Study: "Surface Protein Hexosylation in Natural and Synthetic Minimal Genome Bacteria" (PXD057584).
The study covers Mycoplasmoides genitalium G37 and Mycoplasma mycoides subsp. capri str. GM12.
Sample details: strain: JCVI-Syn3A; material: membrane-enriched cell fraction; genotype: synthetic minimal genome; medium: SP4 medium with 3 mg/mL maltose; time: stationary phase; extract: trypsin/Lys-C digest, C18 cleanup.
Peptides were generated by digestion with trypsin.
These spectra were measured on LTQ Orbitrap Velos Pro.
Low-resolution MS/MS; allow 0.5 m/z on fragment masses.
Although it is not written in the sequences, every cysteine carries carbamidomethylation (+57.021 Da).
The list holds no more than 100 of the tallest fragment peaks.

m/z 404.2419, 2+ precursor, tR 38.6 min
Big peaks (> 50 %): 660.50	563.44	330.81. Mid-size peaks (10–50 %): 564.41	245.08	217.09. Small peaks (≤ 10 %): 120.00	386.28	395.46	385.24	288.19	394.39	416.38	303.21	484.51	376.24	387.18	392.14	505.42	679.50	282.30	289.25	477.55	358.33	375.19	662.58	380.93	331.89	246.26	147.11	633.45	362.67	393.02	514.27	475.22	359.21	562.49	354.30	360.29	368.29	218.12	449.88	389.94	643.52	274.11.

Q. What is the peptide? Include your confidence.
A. FPFLGVK
Confidence: 0.99
Not ruled out: -

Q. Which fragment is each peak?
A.
  660.50 y6
  563.44 y5
  330.81 y6^2
  564.41 y5 13C
  245.08 b2
  217.09 a2
  395.46 precursor-H2O^2
  416.38 y4
  303.21 y3
  392.14 b3
  505.42 b4
  282.30 y5^2

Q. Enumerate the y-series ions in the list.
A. y3, y4, y5 and y6.

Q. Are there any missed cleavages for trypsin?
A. None present.

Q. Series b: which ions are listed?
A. b2, b3 and b4.

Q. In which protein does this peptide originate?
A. NADP-dependent glyceraldehyde-3-phosphate dehydrogenase (gapN, A0AAE2EJ73, Mycoplasma mycoides), residues 439 to 445.